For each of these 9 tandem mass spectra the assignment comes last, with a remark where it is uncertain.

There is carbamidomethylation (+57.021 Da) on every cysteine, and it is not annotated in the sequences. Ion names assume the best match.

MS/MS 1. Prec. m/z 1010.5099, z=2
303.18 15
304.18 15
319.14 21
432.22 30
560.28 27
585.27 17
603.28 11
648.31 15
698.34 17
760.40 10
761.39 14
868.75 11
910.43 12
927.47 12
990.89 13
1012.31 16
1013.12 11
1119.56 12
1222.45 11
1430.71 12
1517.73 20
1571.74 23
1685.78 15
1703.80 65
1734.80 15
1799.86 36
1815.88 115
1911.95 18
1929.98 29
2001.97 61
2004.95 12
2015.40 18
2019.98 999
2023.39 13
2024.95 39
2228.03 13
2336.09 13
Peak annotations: 319.14 (b3), 432.22 (b4), 560.28 (b5), 760.40 (b7), 1430.71 (b13), 1517.73 (b14), 1571.74 (y15-NH3)
Best hit: NGFIQSLKDDPSQSTNVLG
P(correct): 85%
Alternatives: nothing close
Calculated mass: 2018.9909 Da | Source protein: Immunoglobulin G-binding protein A (spa, P38507) | Observed mass: 2019.005 Da

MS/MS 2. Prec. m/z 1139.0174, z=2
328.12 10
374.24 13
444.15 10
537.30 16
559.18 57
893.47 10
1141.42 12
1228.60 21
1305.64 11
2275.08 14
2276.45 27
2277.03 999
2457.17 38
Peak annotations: 374.24 (y3), 444.15 (b4), 537.30 (y4), 559.18 (b5), 893.47 (y8)
Best hit: PACDDPDTEQAALAAVDYINK
P(correct): 90%
Alternatives: nothing close
Calculated mass: 2276.0267 Da | Source protein: Alpha-2-HS-glycoprotein (AHSG, P12763) | Observed mass: 2276.020 Da

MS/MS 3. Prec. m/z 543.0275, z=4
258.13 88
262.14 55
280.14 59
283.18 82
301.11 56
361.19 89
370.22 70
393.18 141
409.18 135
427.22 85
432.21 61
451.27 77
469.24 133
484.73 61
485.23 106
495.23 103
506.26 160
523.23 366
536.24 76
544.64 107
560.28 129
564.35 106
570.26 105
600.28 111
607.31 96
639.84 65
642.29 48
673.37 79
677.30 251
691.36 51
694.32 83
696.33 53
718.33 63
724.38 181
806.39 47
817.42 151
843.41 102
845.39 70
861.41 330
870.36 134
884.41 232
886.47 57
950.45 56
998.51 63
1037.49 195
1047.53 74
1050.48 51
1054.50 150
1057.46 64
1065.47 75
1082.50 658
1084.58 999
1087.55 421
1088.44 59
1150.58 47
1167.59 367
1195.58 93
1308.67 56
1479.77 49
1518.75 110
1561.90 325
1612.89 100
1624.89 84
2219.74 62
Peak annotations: 262.14 (y2), 280.14 (b3), 283.18 (PGK internal), 393.18 (y3), 409.18 (b4), 484.73 (b9 2+), 495.23 (a5), 506.26 (y4), 523.23 (b5), 560.28 (PGKYN internal), 607.31 (y5), 673.37 (PGKYNI internal), 677.30 (b7), 843.41 (y8-H2O), 861.41 (y8), 950.45 (b9-H2O), 1054.50 (a10), 1065.47 (b10-NH3), 1082.50 (b10), 1167.59 (a11), 1195.58 (b11), 1308.67 (b12)
Best hit: HAAENPGKYNILGT(-h2o)NTIMDK
P(correct): 85%
Alternatives: nothing close
Calculated mass: 2168.0684 Da | Source protein: Heterogeneous nuclear ribonucleoprotein U (HNRNPU, Q00839) | Observed mass: 2168.081 Da

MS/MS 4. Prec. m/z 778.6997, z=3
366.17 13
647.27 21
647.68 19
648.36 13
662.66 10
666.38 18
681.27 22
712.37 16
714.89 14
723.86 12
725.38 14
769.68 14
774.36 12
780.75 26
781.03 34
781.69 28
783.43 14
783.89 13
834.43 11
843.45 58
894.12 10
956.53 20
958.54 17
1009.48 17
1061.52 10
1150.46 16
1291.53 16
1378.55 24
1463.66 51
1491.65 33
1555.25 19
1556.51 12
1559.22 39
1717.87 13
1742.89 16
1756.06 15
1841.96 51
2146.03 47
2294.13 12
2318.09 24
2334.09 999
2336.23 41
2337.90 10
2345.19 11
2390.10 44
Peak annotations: 843.45 (y7), 956.53 (y8), 1291.53 (b11), 1378.55 (b12), 1463.66 (a13), 1491.65 (b13), 2146.03 (y18), 2334.09 (parent)
Best hit: GMYGIENEVFLSLPCILNAR, carrying a calcium ion in place of two protons (+37.947 Da) at an undetermined site
P(correct): 30%
Alternatives: nothing close
Observed mass: 2333.077 Da

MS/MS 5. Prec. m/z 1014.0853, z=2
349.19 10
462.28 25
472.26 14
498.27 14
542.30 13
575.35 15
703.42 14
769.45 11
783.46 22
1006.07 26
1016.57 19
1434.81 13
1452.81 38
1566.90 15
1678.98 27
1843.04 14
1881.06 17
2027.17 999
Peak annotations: 349.19 (y3), 462.28 (y4), 542.30 (b6), 575.35 (y5), 703.42 (y6), 783.46 (b15 2+), 1434.81 (b14-H2O), 1452.81 (b14), 1678.98 (b16), 1843.04 (y17), 1881.06 (b18), 2027.17 (parent)
Best hit: LATNAAVTVLRVDQIIMAK
P(correct): 90%
Alternatives: nothing close
Calculated mass: 2026.1609 Da | Source protein: T-complex protein 1 subunit theta (CCT8, P50990) | Observed mass: 2026.156 Da

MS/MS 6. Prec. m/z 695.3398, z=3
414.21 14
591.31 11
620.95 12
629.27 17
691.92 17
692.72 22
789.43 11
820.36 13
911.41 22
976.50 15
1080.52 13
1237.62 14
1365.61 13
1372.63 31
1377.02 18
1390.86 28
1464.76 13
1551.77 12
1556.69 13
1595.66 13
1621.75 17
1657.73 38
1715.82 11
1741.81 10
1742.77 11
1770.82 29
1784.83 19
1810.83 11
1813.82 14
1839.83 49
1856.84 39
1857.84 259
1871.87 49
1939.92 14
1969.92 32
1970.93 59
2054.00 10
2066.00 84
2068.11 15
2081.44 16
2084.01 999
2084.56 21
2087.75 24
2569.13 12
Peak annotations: 820.36 (y15-H2O 2+), 976.50 (y9), 1556.69 (y14), 1657.73 (y15), 1770.82 (y16), 1839.83 (y17-H2O), 1857.84 (y17), 1970.93 (y18), 2084.01 (parent)
Best hit: LISLTDENALSGNEELTVK with a calcium ion in place of two protons (+37.947 Da); the site is not settled
P(correct): 40%
Alternatives: nothing close
Observed mass: 2082.998 Da

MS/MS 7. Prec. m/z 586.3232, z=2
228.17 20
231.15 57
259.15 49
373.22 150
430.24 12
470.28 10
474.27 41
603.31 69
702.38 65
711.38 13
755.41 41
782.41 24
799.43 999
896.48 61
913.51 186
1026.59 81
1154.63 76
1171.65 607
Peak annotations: none made
Best hit: no confident match
Observed mass: 1170.632 Da

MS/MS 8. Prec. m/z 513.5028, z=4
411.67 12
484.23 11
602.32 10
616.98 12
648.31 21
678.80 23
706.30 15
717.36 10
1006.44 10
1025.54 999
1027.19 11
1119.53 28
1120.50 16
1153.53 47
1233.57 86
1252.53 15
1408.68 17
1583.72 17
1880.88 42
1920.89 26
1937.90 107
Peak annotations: 648.31 (y5), 678.80 (y12 2+), 1119.53 (b11), 1233.57 (b12), 1252.53 (y11-NH3), 1583.72 (y14), 1880.88 (y17), 1920.89 (y18-NH3), 1937.90 (y18)
Best hit: IGPSILNSDLANLGAECLR, carrying a calcium ion in place of two protons (+37.947 Da) at an undetermined site
P(correct): 40%
Alternatives: nothing close
Observed mass: 2049.982 Da

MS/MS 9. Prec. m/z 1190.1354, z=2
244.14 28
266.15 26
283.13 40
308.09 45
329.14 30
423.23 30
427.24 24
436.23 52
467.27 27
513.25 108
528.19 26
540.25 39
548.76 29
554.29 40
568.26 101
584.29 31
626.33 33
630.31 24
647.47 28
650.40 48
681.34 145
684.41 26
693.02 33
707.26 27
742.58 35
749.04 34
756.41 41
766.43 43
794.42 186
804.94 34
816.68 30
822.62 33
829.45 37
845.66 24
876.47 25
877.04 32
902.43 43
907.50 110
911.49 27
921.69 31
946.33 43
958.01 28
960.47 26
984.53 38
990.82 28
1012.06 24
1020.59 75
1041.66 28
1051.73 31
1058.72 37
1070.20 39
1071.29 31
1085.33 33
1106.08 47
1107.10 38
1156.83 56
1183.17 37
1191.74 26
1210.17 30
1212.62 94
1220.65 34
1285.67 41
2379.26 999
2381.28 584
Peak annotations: 266.15 (b3), 436.23 (y3), 568.26 (b6), 681.34 (b7), 766.43 (a8), 794.42 (b8), 907.50 (b9), 1020.59 (b10), 1106.08 (y19 2+), 1212.62 (y10), 2379.26 (parent)
Best hit: PAPACALLLLFPLTAQHENFR
P(correct): 90%
Alternatives: nothing close
Calculated mass: 2378.2569 Da | Source protein: Ubiquitin carboxyl-terminal hydrolase isozyme L1 (UCHL1, P09936) | Observed mass: 2378.256 Da

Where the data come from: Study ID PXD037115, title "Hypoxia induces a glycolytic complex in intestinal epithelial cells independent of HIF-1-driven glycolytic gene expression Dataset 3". The origin of the sample is Homo sapiens. Proteins were subjected to digestion with trypsin. Note that the instrument was Q Exactive. Processing: isotope clusters collapsed and converted to charge 1; other peaks left as measured.